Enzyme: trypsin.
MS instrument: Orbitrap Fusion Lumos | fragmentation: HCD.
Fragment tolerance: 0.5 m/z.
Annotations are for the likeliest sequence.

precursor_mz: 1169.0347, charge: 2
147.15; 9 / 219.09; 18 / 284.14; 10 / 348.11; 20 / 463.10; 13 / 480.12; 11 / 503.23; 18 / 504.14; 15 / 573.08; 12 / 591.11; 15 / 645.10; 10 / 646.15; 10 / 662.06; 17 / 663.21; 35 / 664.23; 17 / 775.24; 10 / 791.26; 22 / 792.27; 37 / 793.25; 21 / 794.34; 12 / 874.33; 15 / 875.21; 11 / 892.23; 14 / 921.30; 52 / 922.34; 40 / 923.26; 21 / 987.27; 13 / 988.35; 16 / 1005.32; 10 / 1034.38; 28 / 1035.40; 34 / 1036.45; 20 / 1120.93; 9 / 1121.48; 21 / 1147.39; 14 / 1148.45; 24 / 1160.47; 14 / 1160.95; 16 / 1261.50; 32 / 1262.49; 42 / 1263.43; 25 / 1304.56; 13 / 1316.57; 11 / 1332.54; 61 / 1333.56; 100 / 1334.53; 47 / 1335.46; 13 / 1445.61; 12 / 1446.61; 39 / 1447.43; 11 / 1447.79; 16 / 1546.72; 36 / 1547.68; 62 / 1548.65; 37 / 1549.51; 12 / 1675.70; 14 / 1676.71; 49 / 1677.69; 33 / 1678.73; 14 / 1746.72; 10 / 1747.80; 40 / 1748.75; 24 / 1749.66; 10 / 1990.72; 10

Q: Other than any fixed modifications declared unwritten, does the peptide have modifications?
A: Yes, the peptide has oxidation on M1 and carbamidomethylation on C16.

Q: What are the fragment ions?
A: y(12)+ at 1332.54; y(8)+ at 921.30; y(7)+ at 792.27; y(14)+ at 1546.72; y(6)+ at 663.21; y(11)+ at 1261.50; y(9)+ at 1034.38; b(7)+ at 791.26; y(7)+ isotope at 793.25; b(3)+ at 348.11; b(2)+ at 219.09; y(5)+ at 503.23; y(6)+ isotope at 664.23; b(6)+ at 662.06; b(9)-NH3+ at 988.35; prec-NH3++ at 1160.95; b(5)+ at 591.11; b(8)-H2O+ or y(16)++ at 874.33; y(15)+ at 1675.70; b(8)+ at 892.23; y(10)+ at 1147.39; b(4)+ at 463.10; b(9)-H2O+ at 987.27; y(13)+ at 1445.61; b(5)-H2O+ at 573.08; y(7)-NH3+ at 775.24; y(16)+ at 1746.72; b(9)+ at 1005.32; b(6)-NH3+ at 645.10; y(1)+ at 147.15

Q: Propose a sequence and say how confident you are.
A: M(+15.99)AEDQAETIANLIEEC(+57.02)GGLEK
Est. probability: 0.99

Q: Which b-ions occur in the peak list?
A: b2, b3, b4, b5, b6, b7, b8 and b9.

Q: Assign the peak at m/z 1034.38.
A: Ion y(9)+ is the peak at m/z 1034.38: the last 9 residues (IEECGGLEK), charge 1+.

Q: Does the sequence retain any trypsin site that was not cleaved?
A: None.

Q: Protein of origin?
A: Importin subunit alpha-3 (Kpna4, O35343), residues 441 to 461.